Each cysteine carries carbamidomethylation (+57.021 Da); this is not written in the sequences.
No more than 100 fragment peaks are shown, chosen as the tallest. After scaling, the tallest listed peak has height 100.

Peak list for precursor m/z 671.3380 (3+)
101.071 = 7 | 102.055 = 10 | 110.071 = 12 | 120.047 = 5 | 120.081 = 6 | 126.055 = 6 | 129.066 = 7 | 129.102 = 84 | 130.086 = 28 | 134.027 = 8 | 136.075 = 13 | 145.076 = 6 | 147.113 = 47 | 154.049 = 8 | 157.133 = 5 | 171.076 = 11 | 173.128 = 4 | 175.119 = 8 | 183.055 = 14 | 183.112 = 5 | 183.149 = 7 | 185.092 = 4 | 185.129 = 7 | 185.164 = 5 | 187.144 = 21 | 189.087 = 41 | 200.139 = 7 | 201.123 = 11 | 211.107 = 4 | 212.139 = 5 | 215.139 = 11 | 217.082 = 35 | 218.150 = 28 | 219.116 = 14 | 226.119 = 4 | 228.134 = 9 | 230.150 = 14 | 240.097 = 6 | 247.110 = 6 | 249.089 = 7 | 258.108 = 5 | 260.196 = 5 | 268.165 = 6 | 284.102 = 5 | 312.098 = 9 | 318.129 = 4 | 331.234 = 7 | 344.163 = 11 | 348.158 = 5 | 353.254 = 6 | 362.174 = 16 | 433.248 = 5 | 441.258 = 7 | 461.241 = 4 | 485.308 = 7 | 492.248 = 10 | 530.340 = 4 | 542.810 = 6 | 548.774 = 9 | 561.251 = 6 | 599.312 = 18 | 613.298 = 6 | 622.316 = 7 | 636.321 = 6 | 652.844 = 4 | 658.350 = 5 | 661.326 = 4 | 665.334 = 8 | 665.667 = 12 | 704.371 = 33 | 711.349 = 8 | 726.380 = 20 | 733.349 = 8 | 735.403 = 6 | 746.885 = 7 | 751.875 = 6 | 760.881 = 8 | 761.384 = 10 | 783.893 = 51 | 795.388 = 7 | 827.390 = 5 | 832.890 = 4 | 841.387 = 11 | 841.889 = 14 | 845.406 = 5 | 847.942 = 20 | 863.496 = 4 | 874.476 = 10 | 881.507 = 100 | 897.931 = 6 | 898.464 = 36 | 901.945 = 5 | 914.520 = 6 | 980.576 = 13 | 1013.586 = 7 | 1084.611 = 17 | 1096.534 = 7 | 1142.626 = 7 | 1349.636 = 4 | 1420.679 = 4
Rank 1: unassigned

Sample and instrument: Species sampled: Homo sapiens. Sample conditions: material: right atrium biopsy; clinical group: mitral valve regurgitation; fraction: 4. Digestion of the proteins employed trypsin. Spectra were acquired by HCD fragmentation; the instrument was Q Exactive.